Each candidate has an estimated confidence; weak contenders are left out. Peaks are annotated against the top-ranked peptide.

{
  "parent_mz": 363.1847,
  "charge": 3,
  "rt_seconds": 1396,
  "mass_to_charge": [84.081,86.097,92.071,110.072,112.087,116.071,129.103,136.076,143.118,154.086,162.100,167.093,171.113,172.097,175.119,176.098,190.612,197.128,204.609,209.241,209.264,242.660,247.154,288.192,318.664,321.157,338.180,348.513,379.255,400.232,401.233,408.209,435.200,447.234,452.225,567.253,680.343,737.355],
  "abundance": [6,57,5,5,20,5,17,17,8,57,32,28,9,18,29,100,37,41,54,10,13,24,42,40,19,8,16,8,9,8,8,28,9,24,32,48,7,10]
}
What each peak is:
175.119  y1 +R
338.180  y2 +Y
452.225  y3 +N
567.253  y4 +D
680.343  y5 +L
737.355  y6 +G
176.098  b2²⁺ +(+57.02)-RH
408.209  b3 +G
204.609  b3²⁺
318.664  b5²⁺ +LD
321.157  y2-NH3
435.200  y3-NH3
167.093  b2-H2O²⁺
143.118  GL-CO internal
171.113  GL internal
86.097  imm. L/I
110.072  imm. H
112.087  imm. R-NH3
136.076  imm. Y
Suggested sequence: (+57.02)-RHGLDNYR
How sure: 65%
Not ruled out: RH(+57.02)GLDNYR (5%)
Same sequence; the site is what is uncertain.

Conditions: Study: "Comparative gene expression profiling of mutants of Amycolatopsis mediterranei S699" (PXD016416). The sample was sourced from Amycolatopsis mediterranei S699. Conditions of this sample: material: cells. The peptides result from digestion with trypsin. Run on Q Exactive.